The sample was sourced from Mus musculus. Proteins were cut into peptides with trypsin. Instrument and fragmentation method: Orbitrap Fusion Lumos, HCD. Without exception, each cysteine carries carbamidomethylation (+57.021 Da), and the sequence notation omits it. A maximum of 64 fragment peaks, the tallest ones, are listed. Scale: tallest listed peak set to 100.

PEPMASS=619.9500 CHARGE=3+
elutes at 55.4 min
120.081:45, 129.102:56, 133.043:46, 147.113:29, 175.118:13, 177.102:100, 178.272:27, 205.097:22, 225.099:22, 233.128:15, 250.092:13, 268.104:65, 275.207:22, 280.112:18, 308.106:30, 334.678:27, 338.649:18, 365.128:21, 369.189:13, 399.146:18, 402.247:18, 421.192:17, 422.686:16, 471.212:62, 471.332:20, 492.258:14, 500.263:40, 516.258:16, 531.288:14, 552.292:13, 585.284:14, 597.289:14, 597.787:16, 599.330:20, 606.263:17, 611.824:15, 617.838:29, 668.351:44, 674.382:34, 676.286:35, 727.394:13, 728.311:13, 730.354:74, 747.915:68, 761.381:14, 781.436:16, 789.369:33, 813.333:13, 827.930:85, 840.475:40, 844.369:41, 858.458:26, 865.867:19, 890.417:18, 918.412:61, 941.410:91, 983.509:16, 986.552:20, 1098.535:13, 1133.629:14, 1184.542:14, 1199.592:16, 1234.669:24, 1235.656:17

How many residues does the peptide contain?
A total of 15 residues.

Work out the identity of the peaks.
y1 175.118
y5^2 334.678
b3 399.146
y3 402.247
y8^2 492.258
y4 531.288
y5 668.351
y12^2 730.354
y6 781.436
y8 983.509
y9 1098.535
y10 1199.592

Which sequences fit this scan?
NHM[+15.9949]PYTDAMIHEVQR
Conf.: fairly confident
Other contenders: NH[+15.9949]MPYTDAMIHEVQR - doubtful
The doubt is over which residue is modified.
Another precursor seems to contribute: GFCFITFKEEEPVKK (3+, m/z 620.32): y1 147.113, b2 205.097, y2 275.207, b3 365.128, y4 471.332, y7 858.458, y8 986.552, y10 1234.669